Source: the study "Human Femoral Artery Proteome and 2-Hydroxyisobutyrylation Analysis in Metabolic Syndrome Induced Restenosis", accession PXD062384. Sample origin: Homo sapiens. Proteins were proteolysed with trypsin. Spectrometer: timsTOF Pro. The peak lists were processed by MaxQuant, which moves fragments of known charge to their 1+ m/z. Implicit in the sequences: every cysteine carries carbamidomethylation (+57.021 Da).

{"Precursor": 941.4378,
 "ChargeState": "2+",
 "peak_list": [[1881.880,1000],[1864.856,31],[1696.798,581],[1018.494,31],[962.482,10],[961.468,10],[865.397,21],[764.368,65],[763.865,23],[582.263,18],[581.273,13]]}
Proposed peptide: GQP[Oxidation]GP[Oxidation]P[Oxidation]GPQGPP[Oxidation]GIGYEGR - very weak or GQP[Oxidation]GPP[Oxidation]GP[Oxidation]QGPP[Oxidation]GIGYEGR - very weak
The doubt is over which residue is modified.
Explained peaks under the best match:
ion	m/z
prec	1881.880
y17	1696.798
y10	1018.494
y15^2+	763.865
b6	582.263
y5	581.273
y9	961.468